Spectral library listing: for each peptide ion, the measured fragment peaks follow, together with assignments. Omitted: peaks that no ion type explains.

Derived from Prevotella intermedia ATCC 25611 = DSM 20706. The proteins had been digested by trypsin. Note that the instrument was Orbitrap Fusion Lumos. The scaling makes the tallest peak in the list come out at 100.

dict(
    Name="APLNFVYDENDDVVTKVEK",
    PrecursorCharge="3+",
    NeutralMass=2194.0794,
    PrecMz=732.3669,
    mz=np.array([120.080, 129.102, 130.086, 136.075, 141.102, 147.112, 169.097, 183.149, 211.143, 228.134, 230.149, 234.123, 245.076, 258.144, 262.118, 276.155, 279.097, 282.181, 325.186, 352.221, 361.186, 375.202, 375.224, 379.198, 396.224, 401.755, 428.286, 472.255, 503.319, 515.297, 543.292, 571.322, 604.366, 614.365, 625.333, 638.326, 642.362, 695.836, 703.434, 708.688, 777.368, 788.398, 802.501, 805.422, 826.903, 900.436, 900.938, 917.528, 920.449, 957.457, 957.960, 1014.001, 1032.556, 1049.493, 1129.569, 1146.598, 1258.615, 1390.662, 1393.583, 1536.700, 1553.726]),
    rel_int=np.array([14, 25, 12, 25, 34, 20, 48, 24, 9, 14, 14, 13, 11, 14, 24, 19, 16, 11, 26, 11, 23, 12, 23, 9, 23, 9, 12, 17, 21, 16, 29, 17, 74, 11, 11, 10, 38, 12, 100, 14, 33, 12, 31, 17, 25, 12, 16, 36, 29, 23, 31, 21, 34, 17, 9, 21, 9, 20, 21, 9, 31]),
    annotation=["immonium F", "y1-H2O", "y1-NH3", "immonium Y", "a2", "y1", "b2", "PL-CO internal", "PL internal", "LN internal", "TK internal", "NF-CO internal", "DE internal", "y2-H2O", "NF internal", "y2", "YD internal", "b3", "PLN internal", "y6++", "NFV internal", "LNF internal", "y3", "b4-NH3", "b4", "y7++", "VVTK internal", "PLNF internal", "y4", "a5", "b5", "PLNFV internal", "y5", "a6", "b6-NH3", "y11++", "b6", "y12++", "y6", "y18+++", "y13++", "b7-NH3", "y7", "b7", "y14++", "y15++", "y15++ 13C", "y8", "b8", "y16++", "y16++ 13C", "y17++", "y9", "b9", "y10-NH3", "y10", "y11-NH3", "y12", "b12", "y13-NH3", "y13"]
)
Certainty: 0.99

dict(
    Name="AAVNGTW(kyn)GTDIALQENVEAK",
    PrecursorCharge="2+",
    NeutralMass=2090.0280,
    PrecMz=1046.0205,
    mz=np.array([129.102, 143.081, 147.112, 172.071, 186.123, 214.118, 218.150, 242.150, 255.109, 271.139, 273.119, 325.151, 329.182, 343.161, 347.192, 356.192, 372.152, 396.188, 413.214, 446.260, 496.251, 497.237, 560.304, 686.325, 689.346, 800.380, 817.405, 930.489, 984.502, 1001.525, 1114.608, 1229.636, 1330.681, 1369.696, 1387.703, 1559.761, 1560.761, 1577.774, 1678.819, 1735.840]),
    rel_int=np.array([8, 16, 14, 10, 9, 27, 33, 30, 18, 10, 13, 9, 28, 11, 31, 13, 9, 10, 9, 20, 12, 9, 43, 7, 52, 22, 52, 60, 7, 100, 34, 35, 34, 10, 62, 11, 20, 26, 12, 10]),
    annotation=["y1-H2O", "b2", "y1", "NG internal", "VN-CO internal", "VN internal", "y2", "b3", "NGT-H2O internal", "VNG internal", "NGT internal", "ENV-H2O internal", "y3-H2O", "ENV internal", "y3", "b4", "QEN internal", "b5-NH3", "b5", "y4", "b6-H2O", "b6-NH3", "y5", "b7-H2O", "y6", "y7-NH3", "y7", "y8", "y9-NH3", "y9", "y10", "y11", "y12", "y13-H2O", "y13", "y14-H2O", "y14-NH3", "y14", "y15", "y16"]
)
Certainty: 0.90